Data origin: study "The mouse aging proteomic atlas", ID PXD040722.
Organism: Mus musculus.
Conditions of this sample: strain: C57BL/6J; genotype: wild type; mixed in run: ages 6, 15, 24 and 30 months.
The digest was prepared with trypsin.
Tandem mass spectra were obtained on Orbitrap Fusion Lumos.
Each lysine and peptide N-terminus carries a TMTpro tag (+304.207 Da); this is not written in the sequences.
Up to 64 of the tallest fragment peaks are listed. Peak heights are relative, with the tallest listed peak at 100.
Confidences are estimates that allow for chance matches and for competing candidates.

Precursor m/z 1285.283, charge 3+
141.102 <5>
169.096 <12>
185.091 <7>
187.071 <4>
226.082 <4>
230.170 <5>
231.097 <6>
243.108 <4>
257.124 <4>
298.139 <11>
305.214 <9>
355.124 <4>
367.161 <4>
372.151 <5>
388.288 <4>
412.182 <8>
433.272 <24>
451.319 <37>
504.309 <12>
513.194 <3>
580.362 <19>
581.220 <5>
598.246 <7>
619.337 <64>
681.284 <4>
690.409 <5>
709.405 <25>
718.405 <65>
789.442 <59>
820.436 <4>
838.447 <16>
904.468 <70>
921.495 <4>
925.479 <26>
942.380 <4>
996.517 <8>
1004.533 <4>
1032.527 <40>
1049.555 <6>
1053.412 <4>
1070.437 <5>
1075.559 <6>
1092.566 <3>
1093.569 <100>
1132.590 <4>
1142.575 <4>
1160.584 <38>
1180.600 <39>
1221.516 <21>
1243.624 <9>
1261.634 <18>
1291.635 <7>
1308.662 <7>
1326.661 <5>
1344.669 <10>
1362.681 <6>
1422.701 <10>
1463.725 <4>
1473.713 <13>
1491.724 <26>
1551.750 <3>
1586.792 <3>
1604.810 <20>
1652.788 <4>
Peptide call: QADVADQQTTELPAENGETENQSPASEEEK (prob. 99%)
Calculated monoisotopic mass: 3852.8270 Da
Cleavages seen: 24 of 29
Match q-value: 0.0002
Protein: Non-histone chromosomal protein HMG-14 (Hmgn1, P18608)
Protein positions: 62-91
Residues the ladder does not order: P13-E18
Annotated peaks:
451.319 y1
580.362 y2
709.405 y3
838.447 y4
925.479 y5
996.517 y6
1093.569 y7
1180.600 y8
1308.662 y9
1422.701 y10
1551.750 y11
1652.788 y12
433.272 b1
504.309 b2
619.337 b3
718.405 b4
789.442 b5
904.468 b6
1032.527 b7
1160.584 b8
1261.634 b9
1362.681 b10
1491.724 b11
1604.810 b12
820.436 y4-H2O
1075.559 y7-H2O
1291.635 y9-NH3
1142.575 b8-H2O
1243.624 b9-H2O
1344.669 b10-H2O
1473.713 b11-H2O
1586.792 b12-H2O
690.409 a4
1004.533 a7
1132.590 a8
1463.725 a11
141.102 internal PA-CO
169.096 internal PA
185.091 internal SP
187.071 internal AD
231.097 internal TE
243.108 internal NQ
257.124 internal QQ
298.139 internal PAE
372.151 internal DQQ
412.182 internal PAEN
598.246 internal PAENGE
305.214 tag ion